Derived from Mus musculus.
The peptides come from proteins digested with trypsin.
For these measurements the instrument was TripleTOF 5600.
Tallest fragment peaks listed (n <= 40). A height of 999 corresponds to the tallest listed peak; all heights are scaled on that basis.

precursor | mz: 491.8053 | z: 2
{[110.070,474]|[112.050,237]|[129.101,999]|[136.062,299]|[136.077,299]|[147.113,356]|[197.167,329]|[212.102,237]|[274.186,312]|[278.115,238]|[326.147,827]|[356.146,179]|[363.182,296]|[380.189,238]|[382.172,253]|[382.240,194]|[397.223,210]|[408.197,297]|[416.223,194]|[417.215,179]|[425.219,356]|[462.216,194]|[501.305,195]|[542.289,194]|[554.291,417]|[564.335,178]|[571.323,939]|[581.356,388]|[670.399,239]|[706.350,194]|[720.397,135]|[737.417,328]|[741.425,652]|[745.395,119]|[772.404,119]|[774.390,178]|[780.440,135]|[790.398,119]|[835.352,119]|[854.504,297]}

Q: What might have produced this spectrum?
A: KIAVPNNVK, probability 99%

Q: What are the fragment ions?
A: 147.113: y_1, 571.323: y_5, 670.399: y_6, 741.425: y_7, 854.504: y_8, 737.417: b_7, 554.291: y_5-NH3, 720.397: b_7-NH3, 326.147: int PNN

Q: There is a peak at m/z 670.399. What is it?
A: m/z 670.399 represents y_6, namely the last 6 residues (VPNNVK), charge 1+.

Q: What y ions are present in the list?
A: y1, y5, y6, y7 and y8.

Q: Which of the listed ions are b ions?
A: b7.